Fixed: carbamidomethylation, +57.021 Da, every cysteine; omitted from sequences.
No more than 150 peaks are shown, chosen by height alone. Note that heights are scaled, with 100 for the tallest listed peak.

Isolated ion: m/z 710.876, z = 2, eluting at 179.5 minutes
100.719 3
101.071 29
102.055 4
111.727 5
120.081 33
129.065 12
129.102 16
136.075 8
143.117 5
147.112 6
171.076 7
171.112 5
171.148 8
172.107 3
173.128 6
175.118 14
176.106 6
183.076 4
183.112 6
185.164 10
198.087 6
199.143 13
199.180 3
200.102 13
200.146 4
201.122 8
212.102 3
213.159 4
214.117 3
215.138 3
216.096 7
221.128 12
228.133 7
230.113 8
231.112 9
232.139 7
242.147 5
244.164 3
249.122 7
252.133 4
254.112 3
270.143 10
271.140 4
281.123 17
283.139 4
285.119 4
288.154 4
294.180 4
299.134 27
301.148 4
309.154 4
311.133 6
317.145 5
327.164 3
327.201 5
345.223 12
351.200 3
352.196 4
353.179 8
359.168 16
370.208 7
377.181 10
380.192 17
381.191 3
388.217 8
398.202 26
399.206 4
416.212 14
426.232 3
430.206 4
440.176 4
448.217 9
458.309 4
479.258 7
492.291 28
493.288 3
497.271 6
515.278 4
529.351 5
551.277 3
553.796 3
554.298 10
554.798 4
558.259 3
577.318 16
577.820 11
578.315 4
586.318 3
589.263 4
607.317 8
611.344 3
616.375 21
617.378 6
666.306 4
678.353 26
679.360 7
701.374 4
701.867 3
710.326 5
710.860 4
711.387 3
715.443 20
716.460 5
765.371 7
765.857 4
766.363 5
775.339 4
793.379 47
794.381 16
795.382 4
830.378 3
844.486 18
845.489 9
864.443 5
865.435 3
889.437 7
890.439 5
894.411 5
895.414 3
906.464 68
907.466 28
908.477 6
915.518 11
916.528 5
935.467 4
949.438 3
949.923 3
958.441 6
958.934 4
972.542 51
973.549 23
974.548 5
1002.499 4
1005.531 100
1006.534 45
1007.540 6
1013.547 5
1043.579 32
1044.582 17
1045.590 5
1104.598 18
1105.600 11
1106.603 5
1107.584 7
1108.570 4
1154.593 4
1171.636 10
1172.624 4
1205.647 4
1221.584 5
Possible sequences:
- GASTVVLDADFGLR	very strong, 99%
Mods: none
Explained intensity: 50%
Cleavages seen: 11 of 13
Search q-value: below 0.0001
Precursor neutral mass: 1419.737 Da
Ion assignments: a2 = 101.071 | imm F = 120.081 | b2 = 129.065 | int. GL-CO = 143.117 | int. GL = 171.112 | int. VV-CO = 171.148 | int. TV-CO = 173.128 | y1 = 175.118 | int. TV-H2O = 183.112 | int. VL-CO = 185.164 | b3-H2O = 198.087 | int. VV = 199.143 | int. VV 13C = 200.146 | int. TV = 201.122 | int. VL = 213.159 | b3 = 216.096 | int. STV-H2O = 270.143 | int. STV = 288.154 | b4-H2O = 299.134 | b4 = 317.145 | y3 = 345.223 | a5 = 388.217 | b5-H2O = 398.202 | b5-H2O 13C = 399.206 | b5 = 416.212 | y4 = 492.291 | b6-H2O = 497.271 | b6 = 515.278 | y5 = 607.317 | y6 = 678.353 | y6 13C = 679.360 | precursor-H2O++ = 701.867 | y7 = 793.379 | y7 13C = 794.381 | y7 13C2 = 795.382 | y8-NH3 = 889.437 | y8-NH3 13C = 890.439 | y8 = 906.464 | y8 13C = 907.466 | y8 13C2 = 908.477 | y9 = 1005.531 | y9 13C = 1006.534 | y9 13C2 = 1007.540 | y10 = 1104.598 | y10 13C = 1105.600 | y10 13C2 = 1106.603 | y11 = 1205.647

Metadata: Conditions of this sample: organism: Synechococcus; treatment: cyanophage infection. Peptides were generated by digestion with trypsin. Mass spectrometer: Q Exactive. Fragmentation method: HCD.